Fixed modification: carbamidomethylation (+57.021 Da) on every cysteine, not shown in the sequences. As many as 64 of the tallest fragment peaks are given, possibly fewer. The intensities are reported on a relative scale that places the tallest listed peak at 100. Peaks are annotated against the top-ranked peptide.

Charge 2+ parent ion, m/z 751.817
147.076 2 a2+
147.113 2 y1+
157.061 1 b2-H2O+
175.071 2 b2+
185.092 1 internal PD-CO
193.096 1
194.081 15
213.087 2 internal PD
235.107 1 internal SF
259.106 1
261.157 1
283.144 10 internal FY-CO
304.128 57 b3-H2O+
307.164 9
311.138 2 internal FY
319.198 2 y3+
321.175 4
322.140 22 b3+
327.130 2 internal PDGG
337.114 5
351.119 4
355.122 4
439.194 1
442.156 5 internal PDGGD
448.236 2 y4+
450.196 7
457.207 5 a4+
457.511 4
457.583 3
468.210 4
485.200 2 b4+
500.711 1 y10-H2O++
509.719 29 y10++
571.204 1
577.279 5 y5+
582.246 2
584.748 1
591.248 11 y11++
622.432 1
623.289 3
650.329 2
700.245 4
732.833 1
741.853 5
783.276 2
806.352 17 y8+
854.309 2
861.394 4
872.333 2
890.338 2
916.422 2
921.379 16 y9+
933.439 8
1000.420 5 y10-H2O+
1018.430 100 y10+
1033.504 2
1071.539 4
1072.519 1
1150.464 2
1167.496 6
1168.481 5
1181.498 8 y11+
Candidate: SSFYPDGGDQ[Deamidated]ETAK, probability 99%
Mods: deamidation on Q10; Elemental formula: C64H91N15O27; Calculated monoisotopic mass: 1501.6209 Da; Share of listed intensity explained: 71%; Backbone bonds with an ion: 9 of 13; Protein match: Bcl-2-associated transcription factor 1 (BCLAF1, Q9NYF8); Location: 319-332; Protein's organism: Homo sapiens; Order not fixed by the main ion series: G7-D9, T12-A13

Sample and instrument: The specimen is from Homo sapiens. Experimental condition: strain: U2OS; material: whole cell lysate; method: SILAC (light vs heavy arginine), Q Exactive Top10 DDA. Cleaved with trypsin. Precursors were fragmented using HCD.